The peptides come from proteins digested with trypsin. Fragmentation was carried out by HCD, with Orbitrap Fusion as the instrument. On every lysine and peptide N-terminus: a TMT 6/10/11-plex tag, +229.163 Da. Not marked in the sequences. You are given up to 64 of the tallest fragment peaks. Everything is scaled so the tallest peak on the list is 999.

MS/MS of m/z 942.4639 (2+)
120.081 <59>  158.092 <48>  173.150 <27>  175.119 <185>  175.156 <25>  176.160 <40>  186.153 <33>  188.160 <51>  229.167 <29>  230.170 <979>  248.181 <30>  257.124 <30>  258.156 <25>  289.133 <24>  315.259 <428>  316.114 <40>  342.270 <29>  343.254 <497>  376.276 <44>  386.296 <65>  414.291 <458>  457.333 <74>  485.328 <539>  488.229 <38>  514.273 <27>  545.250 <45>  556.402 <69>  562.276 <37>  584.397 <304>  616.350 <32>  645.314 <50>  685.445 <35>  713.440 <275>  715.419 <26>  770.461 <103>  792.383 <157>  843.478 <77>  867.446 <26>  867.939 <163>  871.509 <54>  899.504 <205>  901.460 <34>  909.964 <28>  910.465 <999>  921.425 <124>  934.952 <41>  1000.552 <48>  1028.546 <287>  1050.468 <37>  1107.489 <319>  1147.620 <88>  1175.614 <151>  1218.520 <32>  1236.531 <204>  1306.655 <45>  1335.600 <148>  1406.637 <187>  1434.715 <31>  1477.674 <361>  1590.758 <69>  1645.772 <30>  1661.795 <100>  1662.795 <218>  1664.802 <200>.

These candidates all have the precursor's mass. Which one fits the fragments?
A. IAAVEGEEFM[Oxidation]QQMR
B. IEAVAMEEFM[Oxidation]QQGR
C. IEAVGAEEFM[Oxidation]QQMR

A, which is IAAVEGEEFM[Oxidation]QQMR. The matched b and y ions number 11 for A, 3 for B and 7 for C.

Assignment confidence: 0.98
Annotation: 120.081 -> immonium F, 158.092 -> y1-NH3, 175.119 -> y1, 230.170 -> cleaved tag, 257.124 -> internal QQ, 289.133 -> y2-NH3, 315.259 -> a1, 316.114 -> internal EGE, 343.254 -> b1, 386.296 -> a2, 414.291 -> b2, 457.333 -> a3, 485.328 -> b3, 545.250 -> y4-NH3, 556.402 -> a4, 562.276 -> y4, 584.397 -> b4, 645.314 -> y5-CH4SO, 685.445 -> a5, 713.440 -> b5, 770.461 -> b6, 792.383 -> y6-CH4SO, 871.509 -> a7, 899.504 -> b7, 910.465 -> precursor-CH4SO^2, 921.425 -> y7-CH4SO, 1000.552 -> a8, 1028.546 -> b8, 1050.468 -> y8-CH4SO, 1107.489 -> y9-CH4SO, 1147.620 -> a9, 1175.614 -> b9, 1236.531 -> y10-CH4SO, 1335.600 -> y11-CH4SO, 1406.637 -> y12-CH4SO, 1477.674 -> y13-CH4SO